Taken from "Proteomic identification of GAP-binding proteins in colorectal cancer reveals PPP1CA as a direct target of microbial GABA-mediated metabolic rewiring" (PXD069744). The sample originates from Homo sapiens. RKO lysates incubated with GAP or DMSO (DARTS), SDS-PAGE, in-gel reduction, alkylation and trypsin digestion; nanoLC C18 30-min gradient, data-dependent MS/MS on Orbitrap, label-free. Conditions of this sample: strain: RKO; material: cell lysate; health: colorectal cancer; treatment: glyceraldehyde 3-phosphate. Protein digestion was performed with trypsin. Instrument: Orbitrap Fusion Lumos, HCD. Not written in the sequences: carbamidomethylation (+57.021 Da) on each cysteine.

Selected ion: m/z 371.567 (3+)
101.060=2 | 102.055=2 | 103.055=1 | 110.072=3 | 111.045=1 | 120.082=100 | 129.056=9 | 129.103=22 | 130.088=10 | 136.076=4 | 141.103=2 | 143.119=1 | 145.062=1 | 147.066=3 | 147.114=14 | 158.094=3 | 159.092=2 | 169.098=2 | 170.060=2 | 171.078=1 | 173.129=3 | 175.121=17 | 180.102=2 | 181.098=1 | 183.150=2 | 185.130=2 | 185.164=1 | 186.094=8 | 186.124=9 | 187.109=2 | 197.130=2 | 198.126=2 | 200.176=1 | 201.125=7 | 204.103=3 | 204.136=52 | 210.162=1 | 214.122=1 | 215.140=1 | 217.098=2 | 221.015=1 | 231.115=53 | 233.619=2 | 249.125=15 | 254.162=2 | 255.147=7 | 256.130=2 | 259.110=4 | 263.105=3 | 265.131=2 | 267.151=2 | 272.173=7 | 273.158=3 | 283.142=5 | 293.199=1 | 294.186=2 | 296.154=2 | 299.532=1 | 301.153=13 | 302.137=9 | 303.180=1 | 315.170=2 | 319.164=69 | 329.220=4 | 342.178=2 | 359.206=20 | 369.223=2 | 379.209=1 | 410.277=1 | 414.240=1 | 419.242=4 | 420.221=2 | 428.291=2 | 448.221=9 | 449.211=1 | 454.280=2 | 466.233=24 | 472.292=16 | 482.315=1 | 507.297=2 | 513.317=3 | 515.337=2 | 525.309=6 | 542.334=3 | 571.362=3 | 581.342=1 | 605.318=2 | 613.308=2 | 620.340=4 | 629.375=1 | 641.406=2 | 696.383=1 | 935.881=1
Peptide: KVTVNVLSPR
Assignment confidence: 0.99
Modifications: none | Share of listed intensity explained: 15% | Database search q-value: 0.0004 | Protein: Intercellular adhesion molecule 1 (ICAM1, P05362) | Location: 469-478 | Organism: Homo sapiens | Observed mass: 1111.679 Da
Marked peaks:
359.206 → y3
175.121 → y1
472.292 → y4
255.147 → y2-NH3
272.173 → y2
525.309 → b5-NH3
329.220 → b3
542.334 → b5
571.362 → y5
158.094 → y1-NH3
641.406 → b6
428.291 → b4
454.280 → y4-H2O
254.162 → y2-H2O
342.178 → y3-NH3
410.277 → b4-H2O
200.176 → a2
210.162 → b2-H2O